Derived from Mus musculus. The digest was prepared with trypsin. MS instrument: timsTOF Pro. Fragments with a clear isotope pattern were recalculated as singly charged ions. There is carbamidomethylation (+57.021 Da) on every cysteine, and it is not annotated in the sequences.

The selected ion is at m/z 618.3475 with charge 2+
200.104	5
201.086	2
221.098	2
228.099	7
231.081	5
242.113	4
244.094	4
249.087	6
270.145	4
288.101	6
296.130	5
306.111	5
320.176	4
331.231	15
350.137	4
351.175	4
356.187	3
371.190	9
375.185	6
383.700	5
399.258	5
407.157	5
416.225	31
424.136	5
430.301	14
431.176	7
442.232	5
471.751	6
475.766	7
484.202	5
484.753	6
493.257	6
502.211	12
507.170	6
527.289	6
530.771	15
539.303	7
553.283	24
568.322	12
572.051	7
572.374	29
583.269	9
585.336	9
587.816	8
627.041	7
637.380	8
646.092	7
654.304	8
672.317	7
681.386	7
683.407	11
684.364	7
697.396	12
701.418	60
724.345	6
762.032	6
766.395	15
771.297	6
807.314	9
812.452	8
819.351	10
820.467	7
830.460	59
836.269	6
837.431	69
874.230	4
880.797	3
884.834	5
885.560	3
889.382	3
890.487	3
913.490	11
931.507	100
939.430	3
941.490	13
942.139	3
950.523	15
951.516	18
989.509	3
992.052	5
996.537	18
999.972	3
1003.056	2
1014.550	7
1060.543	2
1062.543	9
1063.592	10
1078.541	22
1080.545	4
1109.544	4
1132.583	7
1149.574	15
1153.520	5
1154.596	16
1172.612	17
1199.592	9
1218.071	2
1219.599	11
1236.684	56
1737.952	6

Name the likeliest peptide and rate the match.
1) TAIIANVHPGSR (almost certain)

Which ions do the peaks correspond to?
375.185 y7-NH3²⁺
383.700 y7²⁺
399.258 b4
416.225 y4
475.766 y9²⁺
553.283 y5
683.407 b7
766.395 y7
820.467 b8
837.431 y8
950.523 y9
1063.592 y10

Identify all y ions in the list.
y4, y5, y7, y8, y9 and y10.

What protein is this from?
Kinesin-like protein KIF15 (Kif15, Q6P9L6), residues 334 to 345.

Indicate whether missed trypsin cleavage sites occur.
The peptide contains none.